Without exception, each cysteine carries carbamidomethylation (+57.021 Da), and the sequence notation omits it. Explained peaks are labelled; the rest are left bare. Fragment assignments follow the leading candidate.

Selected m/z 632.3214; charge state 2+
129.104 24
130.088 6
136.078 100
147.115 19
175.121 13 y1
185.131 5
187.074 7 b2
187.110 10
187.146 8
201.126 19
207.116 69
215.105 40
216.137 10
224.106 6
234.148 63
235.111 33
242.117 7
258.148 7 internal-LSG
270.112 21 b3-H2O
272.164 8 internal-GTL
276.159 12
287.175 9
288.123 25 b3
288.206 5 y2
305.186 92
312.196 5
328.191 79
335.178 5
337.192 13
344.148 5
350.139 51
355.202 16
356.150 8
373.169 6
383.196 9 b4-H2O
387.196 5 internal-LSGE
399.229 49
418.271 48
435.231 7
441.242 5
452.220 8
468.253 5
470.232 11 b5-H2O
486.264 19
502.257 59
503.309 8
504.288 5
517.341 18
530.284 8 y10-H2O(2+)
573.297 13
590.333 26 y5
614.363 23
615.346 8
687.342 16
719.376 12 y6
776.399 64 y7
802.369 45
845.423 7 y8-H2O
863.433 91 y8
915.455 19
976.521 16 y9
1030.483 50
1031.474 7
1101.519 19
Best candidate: EGTLSGESSQIR
Assignment confidence: near certain, 99%
Mods: none | Elemental formula: C50H86N16O22 | Theoretical neutral mass: 1262.6103 Da | Matched intensity: 23% | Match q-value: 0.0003 | Source protein: Helix-turn-helix domain-containing protein (RAK27_13115, A0AAW9KBP4) | Residues: 147-158 | Residues whose order the peaks leave open: E1-G2, S8-Q10

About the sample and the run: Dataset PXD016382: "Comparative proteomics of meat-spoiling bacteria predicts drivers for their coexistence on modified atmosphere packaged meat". Conditions of this sample: material: bacterial cells; medium: meat simulation medium; time: exponential growth phase. The peptides result from digestion with trypsin. The instrument was Q Exactive HF-X, and the fragmentation method was HCD.